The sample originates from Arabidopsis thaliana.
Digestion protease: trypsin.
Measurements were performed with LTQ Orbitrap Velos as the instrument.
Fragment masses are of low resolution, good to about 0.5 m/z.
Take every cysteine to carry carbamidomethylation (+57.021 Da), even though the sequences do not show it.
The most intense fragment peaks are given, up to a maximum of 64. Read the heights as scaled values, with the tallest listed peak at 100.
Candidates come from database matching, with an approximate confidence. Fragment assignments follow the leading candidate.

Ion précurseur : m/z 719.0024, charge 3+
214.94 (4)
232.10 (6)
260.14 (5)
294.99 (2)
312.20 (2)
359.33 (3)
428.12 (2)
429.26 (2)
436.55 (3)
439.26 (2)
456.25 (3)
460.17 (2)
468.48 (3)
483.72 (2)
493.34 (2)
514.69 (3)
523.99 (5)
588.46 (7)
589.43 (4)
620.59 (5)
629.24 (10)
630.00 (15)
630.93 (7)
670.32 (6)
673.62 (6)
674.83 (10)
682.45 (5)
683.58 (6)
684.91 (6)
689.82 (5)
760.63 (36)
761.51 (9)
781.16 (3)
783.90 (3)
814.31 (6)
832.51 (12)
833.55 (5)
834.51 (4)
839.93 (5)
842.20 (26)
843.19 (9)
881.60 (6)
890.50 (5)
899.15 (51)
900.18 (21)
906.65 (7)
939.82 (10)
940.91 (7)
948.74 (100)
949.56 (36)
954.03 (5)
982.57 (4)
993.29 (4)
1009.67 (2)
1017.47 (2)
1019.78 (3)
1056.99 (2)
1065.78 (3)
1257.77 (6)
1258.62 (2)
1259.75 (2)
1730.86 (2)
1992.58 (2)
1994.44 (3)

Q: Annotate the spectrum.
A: 312.20 is y2 +HR, 588.46 is y4 +YI, 832.51 is y6 +ED, 523.99 is y8++ +TL, 1257.77 is y10 +PN, 629.24 is y10++, 760.63 is y12++ +DF, 842.20 is y13++ +Y, 899.15 is y14++ +N, 948.74 is y15++ +V, 260.14 is b2 +CV, 359.33 is b3 +V, 1730.86 is b14, 620.59 is y10-H2O++, 939.82 is y15-H2O++, 456.25 is b4-NH3, 232.10 is a2, 833.55 is y6 iso1, 1258.62 is y10 iso1

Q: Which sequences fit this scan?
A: CVVNYDFPNTLEDYIHR (confident)

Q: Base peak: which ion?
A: The ion y15++ accounts for m/z 948.74: the last 15 residues (VNYDFPNTLEDYIHR), charge 2+.

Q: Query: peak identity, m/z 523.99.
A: Identity of m/z 523.99: y8++ - the last 8 residues (TLEDYIHR), charge 2+.

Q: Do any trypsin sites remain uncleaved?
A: No missed cleavages.